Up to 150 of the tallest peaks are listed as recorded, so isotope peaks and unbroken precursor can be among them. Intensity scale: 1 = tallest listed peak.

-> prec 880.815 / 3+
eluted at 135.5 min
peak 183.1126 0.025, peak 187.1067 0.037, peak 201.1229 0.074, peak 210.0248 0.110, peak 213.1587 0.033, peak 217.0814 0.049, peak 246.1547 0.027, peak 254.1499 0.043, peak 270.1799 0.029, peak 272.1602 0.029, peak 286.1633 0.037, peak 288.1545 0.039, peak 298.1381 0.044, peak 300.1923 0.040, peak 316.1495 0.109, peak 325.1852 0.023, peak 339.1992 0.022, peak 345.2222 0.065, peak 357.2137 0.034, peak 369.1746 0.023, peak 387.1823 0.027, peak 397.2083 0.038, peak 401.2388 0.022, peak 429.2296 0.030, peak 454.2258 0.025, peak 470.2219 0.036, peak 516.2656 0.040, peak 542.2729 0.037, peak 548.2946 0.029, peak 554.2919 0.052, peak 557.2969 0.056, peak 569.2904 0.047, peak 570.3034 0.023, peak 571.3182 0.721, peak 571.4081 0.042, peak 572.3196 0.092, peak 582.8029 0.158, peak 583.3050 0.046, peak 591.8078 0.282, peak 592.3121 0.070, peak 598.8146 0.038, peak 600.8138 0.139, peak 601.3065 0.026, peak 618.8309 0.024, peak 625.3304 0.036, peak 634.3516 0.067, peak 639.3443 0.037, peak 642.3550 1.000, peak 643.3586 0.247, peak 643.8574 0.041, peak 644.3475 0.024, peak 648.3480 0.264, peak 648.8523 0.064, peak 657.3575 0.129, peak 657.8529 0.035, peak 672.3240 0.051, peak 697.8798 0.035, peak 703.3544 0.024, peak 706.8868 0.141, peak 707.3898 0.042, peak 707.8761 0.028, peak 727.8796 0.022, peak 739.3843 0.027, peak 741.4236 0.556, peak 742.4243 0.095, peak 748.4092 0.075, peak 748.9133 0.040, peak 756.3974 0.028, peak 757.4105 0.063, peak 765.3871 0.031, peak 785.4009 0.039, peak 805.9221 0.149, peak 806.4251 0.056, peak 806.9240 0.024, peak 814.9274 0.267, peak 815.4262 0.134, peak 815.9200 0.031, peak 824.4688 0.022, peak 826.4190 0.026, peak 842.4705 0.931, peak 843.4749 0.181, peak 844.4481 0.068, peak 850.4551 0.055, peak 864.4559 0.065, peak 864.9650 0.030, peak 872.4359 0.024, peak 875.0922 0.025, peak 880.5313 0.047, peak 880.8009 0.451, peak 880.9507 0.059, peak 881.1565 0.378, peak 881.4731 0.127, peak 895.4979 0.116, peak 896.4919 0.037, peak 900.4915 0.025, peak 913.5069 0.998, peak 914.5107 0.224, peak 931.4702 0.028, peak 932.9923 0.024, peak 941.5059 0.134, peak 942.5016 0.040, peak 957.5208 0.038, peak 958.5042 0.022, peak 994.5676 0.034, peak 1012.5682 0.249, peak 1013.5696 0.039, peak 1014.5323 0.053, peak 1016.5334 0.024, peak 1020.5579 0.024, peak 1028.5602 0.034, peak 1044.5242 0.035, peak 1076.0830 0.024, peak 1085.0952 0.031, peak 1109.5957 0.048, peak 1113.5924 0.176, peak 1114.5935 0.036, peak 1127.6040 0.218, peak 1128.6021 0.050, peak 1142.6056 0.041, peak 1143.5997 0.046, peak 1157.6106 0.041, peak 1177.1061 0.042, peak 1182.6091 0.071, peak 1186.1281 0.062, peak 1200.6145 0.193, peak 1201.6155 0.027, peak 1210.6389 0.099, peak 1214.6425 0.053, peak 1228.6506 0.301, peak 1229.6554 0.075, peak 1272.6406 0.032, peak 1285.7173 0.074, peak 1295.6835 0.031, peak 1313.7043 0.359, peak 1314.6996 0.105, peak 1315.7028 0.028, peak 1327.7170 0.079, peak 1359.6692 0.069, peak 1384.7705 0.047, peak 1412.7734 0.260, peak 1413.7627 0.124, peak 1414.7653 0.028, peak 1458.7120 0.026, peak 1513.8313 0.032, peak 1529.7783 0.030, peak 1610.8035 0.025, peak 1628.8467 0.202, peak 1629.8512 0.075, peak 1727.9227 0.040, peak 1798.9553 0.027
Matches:
* VGLSDEALRATSLVTDVATVAPEVAR (confidence 98%)
PTMs: none | Theoretical neutral mass: 2639.4130 Da | Backbone bonds with an ion: 20 of 25 | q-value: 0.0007 | Peptide ends: one end was not made by the enzyme | Order taken from the database: V1-L3, A10-T11, P22-E23, A25-R26
Annotated peaks:
183.1126: LS-18 internal
201.1229: LS internal
213.1587: LV internal
217.0814: TD internal
246.1547: y2
254.1499: VAT-18 internal
270.1799: b3
272.1602: VAT internal
286.1633: y5^2+
298.1381: APE internal
300.1923: SLV internal
316.1495: LSD internal
339.1992: b4-18
345.2222: y3
357.2137: b4
397.2083: VAPE internal
401.2388: TSLV internal
454.2258: b5-18
548.2946: b11-18^2+
554.2919: y5-17
557.2969: b11^2+
571.3182: y5
572.3196: y5 13C
591.8078: b12-18^2+
592.3121: b12-18^2+ 13C
600.8138: b12^2+
625.3304: y6-17
642.3550: y6
643.3586: y6 13C
648.3480: b13-18^2+
648.8523: b13-18^2+ 13C
657.3575: b13^2+
672.3240: b7
697.8798: b14-18^2+
706.8868: b14^2+
707.3898: b14^2+ 13C
741.4236: y7
742.4243: y7 13C
748.4092: b15-18^2+
748.9133: b15-18^2+ 13C
757.4105: b15^2+
785.4009: b8
805.9221: b16-18^2+
806.4251: b16-18^2+ 13C
806.9240: b16-18^2+ 13C2
814.9274: b16^2+
815.4262: b16^2+ 13C
824.4688: y8-18
842.4705: y8
843.4749: y8 13C
850.4551: y17^2+
864.4559: b17^2+
864.9650: b17^2+ 13C
895.4979: y9-18
913.5069: y9
914.5107: y9 13C
941.5059: b9
942.5016: b9 13C
994.5676: y10-18
1012.5682: y10
1013.5696: y10 13C
1020.5579: y20^2+
1076.0830: y21-18^2+
1085.0952: y21^2+
1109.5957: y11-18
1113.5924: b11
1114.5935: b11 13C
1127.6040: y11
1128.6021: y11 13C
1142.6056: y22^2+
1177.1061: y23-18^2+
1182.6091: b12-18
1186.1281: y23^2+
1200.6145: b12
1201.6155: b12 13C
1210.6389: y12-18
1228.6506: y12
1229.6554: y12 13C
1295.6835: b13-18
1313.7043: b13
1314.6996: b13 13C
1315.7028: b13 13C2
1327.7170: y13
1384.7705: a14
1412.7734: b14
1513.8313: b15
1628.8467: b16
1629.8512: b16 13C
1727.9227: b17
1798.9553: b18

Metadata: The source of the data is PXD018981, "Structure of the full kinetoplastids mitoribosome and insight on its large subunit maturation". The study covers Leishmania tarentolae and Trypanosoma cruzi cruzi. The enzyme used for digestion was trypsin. Recorded on Q Exactive.